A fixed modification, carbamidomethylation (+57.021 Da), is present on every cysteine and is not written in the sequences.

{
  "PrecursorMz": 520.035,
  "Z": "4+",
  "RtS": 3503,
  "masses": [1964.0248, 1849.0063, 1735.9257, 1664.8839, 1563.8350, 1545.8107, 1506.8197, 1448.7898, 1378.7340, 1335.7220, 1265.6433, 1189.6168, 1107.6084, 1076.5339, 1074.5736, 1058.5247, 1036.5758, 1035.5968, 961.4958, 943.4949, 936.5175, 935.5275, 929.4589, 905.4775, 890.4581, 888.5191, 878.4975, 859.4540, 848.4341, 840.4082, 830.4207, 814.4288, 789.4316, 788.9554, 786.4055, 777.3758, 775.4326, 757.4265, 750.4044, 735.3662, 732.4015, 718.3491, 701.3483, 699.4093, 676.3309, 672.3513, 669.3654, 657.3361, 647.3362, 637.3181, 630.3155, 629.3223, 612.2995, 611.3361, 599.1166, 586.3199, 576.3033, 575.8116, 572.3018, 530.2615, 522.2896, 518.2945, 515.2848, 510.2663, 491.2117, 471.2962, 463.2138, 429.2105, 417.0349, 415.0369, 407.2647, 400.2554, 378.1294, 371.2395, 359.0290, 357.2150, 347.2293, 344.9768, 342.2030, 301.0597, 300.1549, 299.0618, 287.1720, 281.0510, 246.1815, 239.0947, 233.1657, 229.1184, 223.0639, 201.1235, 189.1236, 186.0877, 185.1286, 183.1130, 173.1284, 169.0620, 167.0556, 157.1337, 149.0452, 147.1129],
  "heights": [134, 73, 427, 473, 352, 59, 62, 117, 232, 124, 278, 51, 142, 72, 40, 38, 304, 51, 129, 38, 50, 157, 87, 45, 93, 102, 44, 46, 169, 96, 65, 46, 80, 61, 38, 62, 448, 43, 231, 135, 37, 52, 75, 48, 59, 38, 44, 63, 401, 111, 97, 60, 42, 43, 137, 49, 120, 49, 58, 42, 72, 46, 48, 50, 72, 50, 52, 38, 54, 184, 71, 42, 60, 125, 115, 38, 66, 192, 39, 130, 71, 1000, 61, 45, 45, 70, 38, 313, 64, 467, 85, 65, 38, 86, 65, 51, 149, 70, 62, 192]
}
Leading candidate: ANDTVKIDLATGKIDDFIK
Assignment confidence: 0.99
Not ruled out: none in contention
Modified residues: none
Calculated monoisotopic mass: 2076.1103 Da
Share of listed intensity explained: 18%
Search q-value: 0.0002
Order not shown by the fragments: D3-V5, D8-L9, F17-I18
Annotated peaks: 147.1129 is y1; 169.0620 is b2-NH3; 186.0877 is b2; 407.2647 is y3; 510.2663 is y9-NH3(2+); 522.2896 is y4; 612.2995 is b6-NH3; 629.3223 is b6; 637.3181 is y5; 669.3654 is y18(3+); 732.4015 is y6-H2O; 750.4044 is y6; 788.9554 is y14(2+); 840.4082 is b8-NH3; 878.4975 is y7; 935.5275 is y8; 1036.5758 is y9; 1107.6084 is y10; 1335.7220 is y12; 1448.7898 is y13

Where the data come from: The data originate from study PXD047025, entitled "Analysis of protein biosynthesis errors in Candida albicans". Organism(s): Candida albicans. The sample: strain: T0; genotype: wild type; material: cells; medium: YPD; time: exponential phase (OD 1.0-1.5). Proteins were cut into peptides with trypsin. The instrument in this experiment was Q Exactive.